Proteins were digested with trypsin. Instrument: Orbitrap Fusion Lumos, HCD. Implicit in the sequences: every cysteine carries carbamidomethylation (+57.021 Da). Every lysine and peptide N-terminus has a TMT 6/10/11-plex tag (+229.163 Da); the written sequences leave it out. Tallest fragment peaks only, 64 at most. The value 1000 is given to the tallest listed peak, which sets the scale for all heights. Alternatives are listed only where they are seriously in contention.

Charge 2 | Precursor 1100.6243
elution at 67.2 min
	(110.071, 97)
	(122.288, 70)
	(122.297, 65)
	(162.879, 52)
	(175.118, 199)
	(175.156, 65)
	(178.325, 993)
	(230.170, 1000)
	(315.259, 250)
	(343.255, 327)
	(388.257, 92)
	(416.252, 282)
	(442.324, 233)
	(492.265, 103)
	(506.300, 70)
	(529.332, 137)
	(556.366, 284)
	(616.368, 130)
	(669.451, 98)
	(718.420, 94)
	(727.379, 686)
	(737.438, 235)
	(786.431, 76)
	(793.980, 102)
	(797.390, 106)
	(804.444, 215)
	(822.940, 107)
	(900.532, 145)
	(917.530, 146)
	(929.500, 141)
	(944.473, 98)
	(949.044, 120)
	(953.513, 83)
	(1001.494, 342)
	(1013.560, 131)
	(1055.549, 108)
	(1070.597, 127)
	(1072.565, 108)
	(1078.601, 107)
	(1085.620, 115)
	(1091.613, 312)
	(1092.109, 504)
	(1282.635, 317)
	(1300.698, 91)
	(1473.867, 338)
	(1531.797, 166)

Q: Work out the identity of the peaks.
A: 175.118 y1+ +R, 727.379 y5+, 1300.698 y8+ +KTD, 1531.797 y11+ +GSS, 822.940 y12++ +L, 929.500 y14++ +VN, 343.255 b1+ +I, 442.324 b2+ +V, 556.366 b3+ +N, 669.451 b4+ +L, 900.532 b7+ +GSS, 1473.867 b10+ +KTD, 737.438 b10++, 793.980 b11++ +L, 949.044 b13++ +FY, 1013.560 b14++ +E, 315.259 a1+, 1091.613 precursor-H2O++, 1092.109 precursor-NH3++, 230.170 tag ion

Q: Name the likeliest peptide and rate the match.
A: IVNLGSSKTDLFYER
Match probability: 99%

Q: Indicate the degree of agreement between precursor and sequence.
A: The calculated m/z comes out at 1100.6225, for an error of +1.6 ppm.

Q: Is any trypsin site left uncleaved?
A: 1 missed: after K8.

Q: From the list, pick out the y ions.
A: y1, y5, y8, y11, y12 and y14.

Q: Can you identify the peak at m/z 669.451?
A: The m/z 669.451 peak is b4+, meaning the first 4 residues (IVNL), charge 1+.